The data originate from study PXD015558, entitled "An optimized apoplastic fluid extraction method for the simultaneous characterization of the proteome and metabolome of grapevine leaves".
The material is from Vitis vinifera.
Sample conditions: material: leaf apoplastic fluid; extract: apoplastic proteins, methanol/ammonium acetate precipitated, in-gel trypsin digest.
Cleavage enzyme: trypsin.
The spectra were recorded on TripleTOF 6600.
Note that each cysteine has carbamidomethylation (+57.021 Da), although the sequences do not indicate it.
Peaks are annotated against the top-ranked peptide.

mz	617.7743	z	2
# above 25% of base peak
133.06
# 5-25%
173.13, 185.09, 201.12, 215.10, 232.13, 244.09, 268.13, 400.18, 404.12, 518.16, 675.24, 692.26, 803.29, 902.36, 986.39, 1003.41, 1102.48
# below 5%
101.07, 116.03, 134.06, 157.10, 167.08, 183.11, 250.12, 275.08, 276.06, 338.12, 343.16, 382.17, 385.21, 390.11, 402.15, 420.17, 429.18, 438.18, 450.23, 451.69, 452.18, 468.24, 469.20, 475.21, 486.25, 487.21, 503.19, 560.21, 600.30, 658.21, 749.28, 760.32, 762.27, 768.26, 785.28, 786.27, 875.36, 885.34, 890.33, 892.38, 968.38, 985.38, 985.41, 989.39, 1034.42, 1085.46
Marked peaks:
| m/z | ion |
|---|---|
| 133.06 | y1 +N |
| 232.13 | y2 +V |
| 749.28 | y6 |
| 1034.42 | y9 +PST |
| 201.12 | b2 +IS |
| 385.21 | b4 +PS |
| 486.25 | b5 +T |
| 600.30 | b6 +N |
| 760.32 | b7 +C |
| 875.36 | b8 +D |
| 1003.41 | b9 +Q |
| 1102.48 | b10 +V |
| 116.03 | y1-NH3 |
| 215.10 | y2-NH3 |
| 343.16 | y3-NH3 |
| 183.11 | b2-H2O |
| 468.24 | b5-H2O |
| 985.41 | b9-H2O |
| 986.39 | b9-NH3 |
| 1085.46 | b10-NH3 |
| 173.13 | a2 |
| 157.10 | internal SP-CO |
| 167.08 | internal SP-H2O |
| 185.09 | internal SP |
| 244.09 | internal DQ |
| 275.08 | internal NC |
| 276.06 | internal CD |
| 390.11 | internal NCD |
| 400.18 | internal PSTN |
| 404.12 | internal CDQ |
| 503.19 | internal CDQV |
| 518.16 | internal NCDQ |
| 560.21 | internal PSTNC |
| 675.24 | internal PSTNCD |
| 101.07 | imm. Q |
| 134.06 | y1 iso1 |
Candidate: ISPSTNCDQVN
Match confidence: 99%
Mods: only the fixed ones
Elemental formula: C48H79N15O21S
Explained intensity: 75%
Taxon: Vitis vinifera
Measured neutral mass: 1233.534 Da